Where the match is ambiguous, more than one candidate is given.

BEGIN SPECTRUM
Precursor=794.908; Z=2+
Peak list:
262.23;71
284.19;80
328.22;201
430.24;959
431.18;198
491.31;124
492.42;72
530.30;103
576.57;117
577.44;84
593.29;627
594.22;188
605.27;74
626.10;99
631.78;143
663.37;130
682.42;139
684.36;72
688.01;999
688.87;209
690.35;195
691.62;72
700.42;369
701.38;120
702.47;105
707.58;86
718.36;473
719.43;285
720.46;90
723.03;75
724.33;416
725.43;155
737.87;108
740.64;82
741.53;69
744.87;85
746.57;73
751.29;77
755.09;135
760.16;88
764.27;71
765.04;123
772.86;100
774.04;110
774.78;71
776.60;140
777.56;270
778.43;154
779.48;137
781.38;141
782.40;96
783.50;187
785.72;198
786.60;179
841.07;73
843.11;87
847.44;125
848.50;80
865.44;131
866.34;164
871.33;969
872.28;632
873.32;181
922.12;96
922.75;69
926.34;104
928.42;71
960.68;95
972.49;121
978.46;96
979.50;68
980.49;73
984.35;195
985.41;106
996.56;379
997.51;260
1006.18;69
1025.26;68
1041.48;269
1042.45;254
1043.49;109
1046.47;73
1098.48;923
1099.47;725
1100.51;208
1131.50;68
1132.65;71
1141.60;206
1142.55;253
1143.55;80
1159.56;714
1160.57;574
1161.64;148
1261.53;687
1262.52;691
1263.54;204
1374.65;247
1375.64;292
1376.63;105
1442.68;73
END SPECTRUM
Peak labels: 262.23 [y2 +DK], 430.24 [y4 +PA], 593.29 [y5 +Y], 724.33 [y6 +M], 871.33 [y7 +F], 984.35 [y8 +I], 1041.48 [y9 +G], 1098.48 [y10 +G], 1261.53 [y11 +Y], 1374.65 [y12 +L], 688.01 [y12++], 328.22 [b3 +TLL], 491.31 [b4 +Y], 605.27 [b6 +GG], 718.36 [b7 +I], 865.44 [b8 +F], 996.56 [b9 +M], 1159.56 [b10 +Y], 1442.68 [b13 +PAD], 530.30 [b5-H2O], 700.42 [b7-H2O], 847.44 [b8-H2O], 978.46 [b9-H2O], 1141.60 [b10-H2O], 690.35 [a7], 1131.50 [a10], 431.18 [y4 13C], 594.22 [y5 13C], 701.38 [b7-H2O 13C], 719.43 [b7 13C], 725.43 [y6 13C], 848.50 [b8-H2O 13C], 872.28 [y7 13C], 985.41 [y8 13C], 997.51 [b9 13C], 1099.47 [y10 13C], 1160.57 [b10 13C]
Best candidate: TLLYGGIFMYPADK
Probability correct: 99%
Also possible: none
Formula: C76H113N15O20S | Calculated mass: 1587.8007 Da | Intensity explained: 62% | Cleavages seen: 11 of 13 | From protein: Fructose-1,6-bisphosphatase, cytosolic (KP509_30G031700, A0A8T2R3A9) | Protein positions: 258-271 | Organism: Ceratopteris richardii | Order taken from the database: T1-L2, P11-A12

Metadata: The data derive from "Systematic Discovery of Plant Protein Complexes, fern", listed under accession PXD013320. The biological material was derived from Ceratopteris richardii. Recorded for this sample: run type: fraction series; material: frond extract; extract: native extract, size exclusion chromatography. Proteins were digested with trypsin. Data were collected on Orbitrap Fusion. Low-resolution MS/MS; allow 0.5 m/z on fragment masses.